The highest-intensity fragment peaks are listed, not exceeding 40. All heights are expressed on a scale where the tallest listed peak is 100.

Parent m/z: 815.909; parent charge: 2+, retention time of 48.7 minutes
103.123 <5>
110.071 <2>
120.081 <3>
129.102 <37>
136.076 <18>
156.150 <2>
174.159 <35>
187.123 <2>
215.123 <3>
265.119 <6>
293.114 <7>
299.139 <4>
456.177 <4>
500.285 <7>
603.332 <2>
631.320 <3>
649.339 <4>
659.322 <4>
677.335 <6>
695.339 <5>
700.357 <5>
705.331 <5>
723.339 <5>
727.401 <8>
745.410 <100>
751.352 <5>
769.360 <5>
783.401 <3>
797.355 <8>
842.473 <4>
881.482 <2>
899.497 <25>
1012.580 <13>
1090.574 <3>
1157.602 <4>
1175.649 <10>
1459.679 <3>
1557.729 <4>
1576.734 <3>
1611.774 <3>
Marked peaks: Y immonium (136.076), a2 (265.119), b2 (293.114), b3 (456.177), y4 (500.285), y7 (842.473), y8-H2O (881.482), y8 (899.497), y9 (1012.580), y10 (1175.649)
Peptide candidates:
1. EYYYLGTQLPLDR | 0.70
2. EYYYLGTQLPIDR | 0.30
Leucine and isoleucine cannot be told apart here.
Neutral mass: 1629.803 Da

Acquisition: The digestion used trypsin.